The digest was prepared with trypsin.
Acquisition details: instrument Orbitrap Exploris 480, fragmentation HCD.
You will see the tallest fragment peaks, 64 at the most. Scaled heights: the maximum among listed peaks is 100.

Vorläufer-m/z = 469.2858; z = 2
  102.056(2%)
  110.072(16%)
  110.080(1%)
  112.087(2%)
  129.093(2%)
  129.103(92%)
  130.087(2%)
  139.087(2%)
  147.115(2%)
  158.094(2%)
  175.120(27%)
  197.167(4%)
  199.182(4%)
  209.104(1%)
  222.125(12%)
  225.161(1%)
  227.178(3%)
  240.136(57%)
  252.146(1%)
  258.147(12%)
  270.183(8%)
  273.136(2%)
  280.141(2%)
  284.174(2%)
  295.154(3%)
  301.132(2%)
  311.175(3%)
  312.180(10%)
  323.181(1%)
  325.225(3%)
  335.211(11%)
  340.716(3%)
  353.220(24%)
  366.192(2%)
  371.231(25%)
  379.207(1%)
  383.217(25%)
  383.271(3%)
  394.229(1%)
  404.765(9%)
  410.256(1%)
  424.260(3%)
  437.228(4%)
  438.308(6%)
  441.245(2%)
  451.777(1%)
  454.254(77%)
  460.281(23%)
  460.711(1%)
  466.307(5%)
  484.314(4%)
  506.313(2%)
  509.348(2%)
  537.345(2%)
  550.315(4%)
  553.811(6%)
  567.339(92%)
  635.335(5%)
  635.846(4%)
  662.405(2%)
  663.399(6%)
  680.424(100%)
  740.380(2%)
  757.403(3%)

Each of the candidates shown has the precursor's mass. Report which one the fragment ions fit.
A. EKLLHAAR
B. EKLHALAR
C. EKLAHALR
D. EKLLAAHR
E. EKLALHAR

EKLLAAHR, candidate D.

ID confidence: 0.99
What each peak is: 102.056 a(1); 110.072 H immonium; 112.087 R-NH3 immonium; 158.094 y(1)-NH3; 175.120 y(1); 199.182 internal LL-CO; 209.104 internal AH; 227.178 internal LL; 240.136 b(2)-H2O; 258.147 b(2); 280.141 internal AAH; 284.174 y(5)++; 295.154 y(2)-NH3; 312.180 y(2); 340.716 y(6)++; 353.220 b(3)-H2O; 366.192 y(3)-NH3; 371.231 b(3); 383.217 y(3); 404.765 y(7)++; 437.228 y(4)-NH3; 454.254 y(4); 460.281 p-H2O++; 466.307 b(4)-H2O; 484.314 b(4); 537.345 b(5)-H2O; 550.315 y(5)-NH3; 567.339 y(5); 663.399 y(6)-NH3; 680.424 y(6)